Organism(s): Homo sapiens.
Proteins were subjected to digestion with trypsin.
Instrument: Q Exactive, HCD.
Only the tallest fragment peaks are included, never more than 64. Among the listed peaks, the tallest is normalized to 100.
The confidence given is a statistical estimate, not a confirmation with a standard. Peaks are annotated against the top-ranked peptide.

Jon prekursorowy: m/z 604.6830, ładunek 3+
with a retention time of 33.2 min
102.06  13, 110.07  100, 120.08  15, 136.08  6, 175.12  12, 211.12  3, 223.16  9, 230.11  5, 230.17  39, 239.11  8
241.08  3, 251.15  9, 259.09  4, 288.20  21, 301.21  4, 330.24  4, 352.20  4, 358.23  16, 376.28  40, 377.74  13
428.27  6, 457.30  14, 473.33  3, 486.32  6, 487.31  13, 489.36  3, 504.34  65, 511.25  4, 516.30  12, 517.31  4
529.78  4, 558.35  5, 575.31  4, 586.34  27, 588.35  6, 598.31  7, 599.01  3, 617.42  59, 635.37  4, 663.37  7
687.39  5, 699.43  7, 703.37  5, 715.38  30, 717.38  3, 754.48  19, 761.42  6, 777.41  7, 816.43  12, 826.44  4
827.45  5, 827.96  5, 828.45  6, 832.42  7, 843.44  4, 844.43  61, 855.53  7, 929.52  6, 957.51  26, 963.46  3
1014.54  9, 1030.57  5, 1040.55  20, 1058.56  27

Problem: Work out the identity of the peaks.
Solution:
376.28 y1
504.34 y2
617.42 y3
754.48 y4
377.74 y4^2+
855.53 y5
428.27 y5^2+
358.23 b1
457.30 b2
586.34 b3
715.38 b4
844.43 b5
957.51 b6
1058.56 b7
598.31 b8^2+
486.32 y2-H2O
487.31 y2-NH3
1040.55 b7-H2O
330.24 a1
558.35 a3
687.39 a4
816.43 a5
929.52 a6
1030.57 a7
599.01 parent-NH3^3+
211.12 internal TH-CO
223.16 internal HL-CO
239.11 internal TH
241.08 internal EE-H2O
251.15 internal HL
259.09 internal EE
352.20 internal LTH
102.06 imm(E)
110.07 imm(H)
230.17 cleaved tag

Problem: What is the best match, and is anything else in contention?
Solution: [TMT6plex]-QVEEELTHLQK[TMT6plex], 99%

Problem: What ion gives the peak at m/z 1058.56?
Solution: What appears at m/z 1058.56 is b7, namely the first 7 residues (QVEEELT), charge 1+.